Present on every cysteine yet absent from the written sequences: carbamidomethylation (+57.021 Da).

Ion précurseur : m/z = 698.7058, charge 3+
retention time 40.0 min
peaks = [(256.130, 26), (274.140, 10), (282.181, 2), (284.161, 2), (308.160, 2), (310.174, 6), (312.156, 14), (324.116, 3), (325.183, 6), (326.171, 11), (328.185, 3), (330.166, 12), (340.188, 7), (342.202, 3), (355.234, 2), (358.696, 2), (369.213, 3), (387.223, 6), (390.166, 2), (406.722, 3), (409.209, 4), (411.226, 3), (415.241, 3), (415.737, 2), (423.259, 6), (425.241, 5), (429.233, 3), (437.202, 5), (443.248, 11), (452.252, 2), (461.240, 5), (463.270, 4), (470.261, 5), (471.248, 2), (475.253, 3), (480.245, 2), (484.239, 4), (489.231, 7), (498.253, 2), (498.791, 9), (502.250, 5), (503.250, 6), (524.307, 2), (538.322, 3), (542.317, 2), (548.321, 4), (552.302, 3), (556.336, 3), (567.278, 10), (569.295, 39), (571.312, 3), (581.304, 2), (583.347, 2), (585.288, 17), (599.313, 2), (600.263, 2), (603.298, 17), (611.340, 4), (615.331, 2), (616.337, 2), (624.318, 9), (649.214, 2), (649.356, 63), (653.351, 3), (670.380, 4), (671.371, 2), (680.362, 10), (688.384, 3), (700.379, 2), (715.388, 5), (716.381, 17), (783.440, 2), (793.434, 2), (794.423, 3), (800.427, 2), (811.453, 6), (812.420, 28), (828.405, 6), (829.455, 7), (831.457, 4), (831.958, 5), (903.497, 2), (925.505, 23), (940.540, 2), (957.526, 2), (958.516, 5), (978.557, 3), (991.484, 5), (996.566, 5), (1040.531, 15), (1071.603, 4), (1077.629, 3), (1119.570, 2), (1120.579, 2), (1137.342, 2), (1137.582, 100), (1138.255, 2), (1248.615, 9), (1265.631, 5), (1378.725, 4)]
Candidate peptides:
- SSVLDTILQPDLYPELYK | very strong
Modifications: none; Chemical formula: C97H152N20O31; Precursor error: +1.1 ppm; Matched intensity: 71%; Backbone bonds with an ion: 14 of 17; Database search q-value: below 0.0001; Source protein: Myo-inositol-1-phosphate synthase (MXAN_0452, Q1DF51); Protein positions: 298-315; Protein's organism: Myxococcus xanthus; Observed mass: 2093.096 Da; Residues whose order the peaks leave open: S1-V3, Y17-K18
Fragment assignments: b3-H2O at 256.130; b3 at 274.140; y2 at 310.174; internal-LDT-H2O at 312.156; y5++ at 325.183; internal-PDL at 326.171; internal-VLD at 328.185; internal-LDT at 330.166; internal-PEL at 340.188; internal-ILQ at 355.234; b4-H2O at 369.213; b4 at 387.223; internal-YPE at 390.166; y3 at 423.259; internal-VLDT at 429.233; internal-LDTI at 443.248; b5-H2O at 484.239; internal-PDLY at 489.231; b5 at 502.250; internal-LYPE at 503.250; y4 at 552.302; y9++ at 569.295; b6-H2O at 585.288; b6 at 603.298; y10-H2O++ at 624.318; y5 at 649.356; a7 at 688.384; b7 at 716.381; b8-H2O at 811.453; y6 at 812.420; y7 at 925.505; b9 at 957.526; y8 at 1040.531; y9-H2O at 1119.570; y9-H2O isotope at 1120.579; y9 at 1137.582; y10-NH3 at 1248.615; y10 at 1265.631; y11 at 1378.725

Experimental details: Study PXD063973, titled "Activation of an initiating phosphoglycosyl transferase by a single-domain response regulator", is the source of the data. The origin of the sample is Myxococcus xanthus DK 1622. Conditions of this sample: strain: DK1622 background; material: cells. The peptides come from proteins digested with trypsin. Acquired on Orbitrap Exploris 480 with HCD.